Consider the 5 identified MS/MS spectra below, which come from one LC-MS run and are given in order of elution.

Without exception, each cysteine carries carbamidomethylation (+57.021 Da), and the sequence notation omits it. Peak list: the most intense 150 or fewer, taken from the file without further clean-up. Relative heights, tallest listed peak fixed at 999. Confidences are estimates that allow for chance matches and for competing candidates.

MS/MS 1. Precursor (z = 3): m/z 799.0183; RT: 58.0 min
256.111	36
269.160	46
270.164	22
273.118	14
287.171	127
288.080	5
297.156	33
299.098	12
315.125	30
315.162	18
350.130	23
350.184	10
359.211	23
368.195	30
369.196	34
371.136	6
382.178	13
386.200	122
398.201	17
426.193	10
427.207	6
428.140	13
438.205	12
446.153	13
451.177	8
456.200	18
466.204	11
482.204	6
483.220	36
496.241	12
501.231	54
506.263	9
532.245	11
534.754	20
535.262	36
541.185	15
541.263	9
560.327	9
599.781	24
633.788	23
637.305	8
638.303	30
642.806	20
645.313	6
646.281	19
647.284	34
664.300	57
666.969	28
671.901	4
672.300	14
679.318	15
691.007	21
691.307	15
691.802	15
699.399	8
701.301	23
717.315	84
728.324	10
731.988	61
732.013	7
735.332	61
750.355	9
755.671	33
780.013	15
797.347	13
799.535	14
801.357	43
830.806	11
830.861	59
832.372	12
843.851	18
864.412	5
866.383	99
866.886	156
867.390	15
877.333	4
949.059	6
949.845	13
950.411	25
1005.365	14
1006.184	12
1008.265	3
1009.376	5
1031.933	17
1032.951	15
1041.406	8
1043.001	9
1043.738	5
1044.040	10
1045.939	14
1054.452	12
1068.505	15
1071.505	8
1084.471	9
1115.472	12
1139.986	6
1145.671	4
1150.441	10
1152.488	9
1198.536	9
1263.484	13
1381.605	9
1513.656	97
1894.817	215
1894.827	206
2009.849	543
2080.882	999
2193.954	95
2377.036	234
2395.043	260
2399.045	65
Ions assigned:
- 496.241: y4
- 728.324: y6 +MT
- 1068.505: y9 +PDK
- 534.754: y9 2+
- 1513.656: y13
- 830.861: y14 2+ +F
- 866.383: y15 2+ +A
- 1894.817: y16 +Y
- 2009.849: y17 +D
- 2080.882: y18 +A
- 2193.954: y19 +I
- 780.013: y21 3+ +GS
- 315.162: b4
- 386.200: b5 +A
- 501.231: b6 +D
- 664.300: b7 +Y
- 735.332: b8 +A
- 950.411: b18 2+
- 633.788: y11-H2O 2+
- 1381.605: y12-H2O
- 691.307: y12-H2O 2+
- 691.802: y12-NH3 2+
- 1031.933: y18-H2O 2+
- 297.156: b4-H2O
- 368.195: b5-H2O
- 483.220: b6-H2O
- 646.281: b7-H2O
- 717.315: b8-H2O
- 287.171: a4
- 2395.043: p
- 382.178: YAF internal
- 446.153: NDSE internal
- 866.886: y15 2+ iso1
- 867.390: y15 2+ iso2
Proposed sequence: GGSIADYAFNDSEPDKMTAYDK (very likely)
Mass error: +0.4 ppm; Intensity explained: 68%; Bond coverage: 11 of 21; Observed mass: 2394.033 Da; Residues the ladder does not order: G2-S3, N10-E13, P14-K16, M17-T18, A19-K22

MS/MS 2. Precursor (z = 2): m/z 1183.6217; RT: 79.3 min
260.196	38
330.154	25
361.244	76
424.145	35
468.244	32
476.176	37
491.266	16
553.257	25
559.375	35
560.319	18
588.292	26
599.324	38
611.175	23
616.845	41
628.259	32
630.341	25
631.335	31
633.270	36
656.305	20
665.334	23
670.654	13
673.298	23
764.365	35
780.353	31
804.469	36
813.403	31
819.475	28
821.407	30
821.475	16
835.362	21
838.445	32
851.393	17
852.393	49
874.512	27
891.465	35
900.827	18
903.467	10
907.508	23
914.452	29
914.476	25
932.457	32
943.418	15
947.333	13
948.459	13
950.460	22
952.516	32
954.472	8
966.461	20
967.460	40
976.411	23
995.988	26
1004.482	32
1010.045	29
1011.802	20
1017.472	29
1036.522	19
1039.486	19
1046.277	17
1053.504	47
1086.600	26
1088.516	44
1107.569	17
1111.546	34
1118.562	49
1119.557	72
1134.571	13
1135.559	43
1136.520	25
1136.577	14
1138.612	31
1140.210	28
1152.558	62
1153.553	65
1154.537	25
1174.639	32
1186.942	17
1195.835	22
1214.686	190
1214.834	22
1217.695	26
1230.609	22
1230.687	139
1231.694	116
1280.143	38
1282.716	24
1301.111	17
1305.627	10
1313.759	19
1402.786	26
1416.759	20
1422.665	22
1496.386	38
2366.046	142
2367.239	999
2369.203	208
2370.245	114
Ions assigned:
- 260.196: y2 +LK
- 361.244: y3 +T
- 874.512: y8
- 1214.686: y12
- 1313.759: y13 +V
- 1010.045: y20 2+
- 665.334: b6
- 780.353: b7 +D
- 966.461: b9 +SV
- 1053.504: b10 +S
- 1152.558: b11 +V
- 599.324: y12-NH3 2+
- 1118.562: y22-NH3 2+
- 330.154: b3-H2O
- 948.459: b9-H2O
- 1134.571: b11-H2O
- 1174.639: p-H2O 2+
- 1153.553: b11 iso1
Proposed sequence: ISM(ox)LGFDSVSVPATAAPMTITLK (very likely)
Mass error: +0.7 ppm; Intensity explained: 18%; Bond coverage: 9 of 22; Observed mass: 2365.229 Da; Residues the ladder does not order: I1-M3, L4-F6, S8-V9, P12-A15, A16-I20, L22-K23

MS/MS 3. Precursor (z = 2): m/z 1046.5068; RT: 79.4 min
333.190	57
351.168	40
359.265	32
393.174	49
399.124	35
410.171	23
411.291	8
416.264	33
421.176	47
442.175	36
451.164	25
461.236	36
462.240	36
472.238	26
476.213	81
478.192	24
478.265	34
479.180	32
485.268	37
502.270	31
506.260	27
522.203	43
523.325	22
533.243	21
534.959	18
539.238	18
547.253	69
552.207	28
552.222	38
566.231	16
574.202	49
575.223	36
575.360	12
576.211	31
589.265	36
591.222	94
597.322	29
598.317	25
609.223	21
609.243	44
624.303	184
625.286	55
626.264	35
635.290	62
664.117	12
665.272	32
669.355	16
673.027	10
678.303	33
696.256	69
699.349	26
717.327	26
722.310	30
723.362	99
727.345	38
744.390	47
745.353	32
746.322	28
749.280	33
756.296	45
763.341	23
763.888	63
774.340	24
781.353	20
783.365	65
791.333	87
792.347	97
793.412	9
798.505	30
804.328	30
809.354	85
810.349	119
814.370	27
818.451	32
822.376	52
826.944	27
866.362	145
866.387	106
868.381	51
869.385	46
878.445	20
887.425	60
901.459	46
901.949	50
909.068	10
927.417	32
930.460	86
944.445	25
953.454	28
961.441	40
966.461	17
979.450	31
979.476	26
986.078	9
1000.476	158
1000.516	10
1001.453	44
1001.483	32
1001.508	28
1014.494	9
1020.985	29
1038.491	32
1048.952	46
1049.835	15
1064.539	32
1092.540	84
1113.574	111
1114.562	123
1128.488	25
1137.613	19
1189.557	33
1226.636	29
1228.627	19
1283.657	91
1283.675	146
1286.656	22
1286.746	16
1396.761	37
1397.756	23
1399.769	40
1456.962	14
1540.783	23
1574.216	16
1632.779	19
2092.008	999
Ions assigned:
- 461.236: y4
- 624.303: y5 +Y
- 723.362: y6 +V
- 1000.476: y8 +NY
- 1113.574: y9 +I
- 1226.636: y10 +I
- 1283.657: y11 +G
- 1396.761: y12 +L
- 1540.783: y14 +GS
- 421.176: b4
- 552.207: b5 +M
- 609.243: b6 +G
- 696.256: b7 +S
- 809.354: b8 +L
- 866.362: b9 +G
- 979.450: b10 +I
- 1092.540: b11 +I
- 591.222: b6-H2O
- 791.333: b8-H2O
- 961.441: b10-H2O
- 1189.557: b12-NH3
- 393.174: a4
- 781.353: a8
- 1064.539: a11
- 2092.008: p
- 478.192: YENA internal
- 1001.483: y8 iso1
- 1397.756: y12 iso1
Proposed sequence: SFGEMGSLGIINYVYENAK (near certain)
Mass error: +0.4 ppm; Intensity explained: 44%; Bond coverage: 11 of 18; Observed mass: 2090.999 Da; Residues the ladder does not order: S1-E4, N12-Y13, E16-K19

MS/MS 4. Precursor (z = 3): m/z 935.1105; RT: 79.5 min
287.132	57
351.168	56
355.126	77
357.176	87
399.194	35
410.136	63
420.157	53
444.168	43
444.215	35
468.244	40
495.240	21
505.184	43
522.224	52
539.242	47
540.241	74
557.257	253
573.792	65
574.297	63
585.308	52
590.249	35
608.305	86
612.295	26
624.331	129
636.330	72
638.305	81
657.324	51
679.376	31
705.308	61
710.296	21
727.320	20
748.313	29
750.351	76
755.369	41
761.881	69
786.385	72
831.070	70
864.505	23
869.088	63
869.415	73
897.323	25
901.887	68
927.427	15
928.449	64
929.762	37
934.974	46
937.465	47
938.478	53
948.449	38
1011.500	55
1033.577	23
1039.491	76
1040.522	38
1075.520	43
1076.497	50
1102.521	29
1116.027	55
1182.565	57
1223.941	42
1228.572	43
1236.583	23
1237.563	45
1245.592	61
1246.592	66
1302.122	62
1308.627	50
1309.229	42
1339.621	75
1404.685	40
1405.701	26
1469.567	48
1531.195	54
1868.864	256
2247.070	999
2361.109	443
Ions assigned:
- 624.331: y5
- 755.369: y6 +M
- 1075.520: y18 2+
- 2247.070: y19 +P
- 2361.109: y20 +N
- 1245.592: y21 2+ +E
- 1302.122: y22 2+ +L
- 557.257: b5
- 1236.583: y21-H2O 2+
- 539.242: b5-H2O
- 540.241: b5-NH3
- 357.176: LEN internal
- 612.295: PETNAV internal
Proposed sequence: EALENPETNAVDFVEDFKMNLYSK (very likely)
Mass error: +1.4 ppm; Intensity explained: 41%; Bond coverage: 7 of 23; Observed mass: 2802.310 Da; Residues the ladder does not order: E1-A2, E7-K18, N20-K24

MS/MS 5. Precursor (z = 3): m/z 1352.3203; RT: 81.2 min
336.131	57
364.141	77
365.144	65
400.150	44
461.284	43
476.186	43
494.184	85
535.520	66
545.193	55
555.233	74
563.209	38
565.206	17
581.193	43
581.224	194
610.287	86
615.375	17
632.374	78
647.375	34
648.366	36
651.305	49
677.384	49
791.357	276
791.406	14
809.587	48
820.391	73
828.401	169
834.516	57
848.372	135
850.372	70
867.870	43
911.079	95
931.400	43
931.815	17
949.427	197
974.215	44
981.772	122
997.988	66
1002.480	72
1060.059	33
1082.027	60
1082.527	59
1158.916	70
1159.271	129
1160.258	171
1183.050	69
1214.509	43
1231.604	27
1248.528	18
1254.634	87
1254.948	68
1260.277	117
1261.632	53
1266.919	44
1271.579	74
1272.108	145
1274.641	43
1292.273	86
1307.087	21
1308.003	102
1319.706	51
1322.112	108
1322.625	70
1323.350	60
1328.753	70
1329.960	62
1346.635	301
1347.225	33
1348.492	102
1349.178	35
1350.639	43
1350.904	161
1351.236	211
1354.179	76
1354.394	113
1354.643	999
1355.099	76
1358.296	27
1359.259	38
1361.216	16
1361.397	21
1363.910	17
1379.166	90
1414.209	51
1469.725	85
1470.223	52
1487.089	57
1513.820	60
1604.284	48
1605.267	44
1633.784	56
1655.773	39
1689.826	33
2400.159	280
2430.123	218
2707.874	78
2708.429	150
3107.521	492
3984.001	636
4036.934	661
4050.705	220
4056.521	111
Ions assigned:
- 647.375: y6
- 1655.773: y14
- 828.401: y14 2+
- 1082.027: y18 2+
- 1271.579: y21 2+ +DTY
- 1469.725: y25 2+
- 1604.284: y28 2+ +TPA
- 494.184: b5
- 581.224: b6 +S
- 791.357: b8 +PL
- 848.372: b9 +G
- 949.427: b10 +T
- 2400.159: b23
- 476.186: b5-H2O
- 563.209: b6-H2O
- 931.400: b10-H2O
- 1346.635: p-NH3 3+
- 1082.527: y18 2+ iso1
- 1470.223: y25 2+ iso1
Proposed sequence: GGYSESPLGTPALALVDTYTKYDPFNNNQMYSVNSIK (very likely)
Mass error: +2.1 ppm; Intensity explained: 21%; Bond coverage: 10 of 36; Observed mass: 4053.939 Da; Residues the ladder does not order: G1-E5, P7-L8, P11-A12, L13-V16, D17-Y19, T20-D23, P24-Y31, S32-K37

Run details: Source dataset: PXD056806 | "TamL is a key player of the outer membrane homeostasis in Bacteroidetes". This sample is of Flavobacterium johnsoniae origin. Recorded for this sample: medium: CYE medium. The protease here was trypsin. Instrument | timsTOF Pro.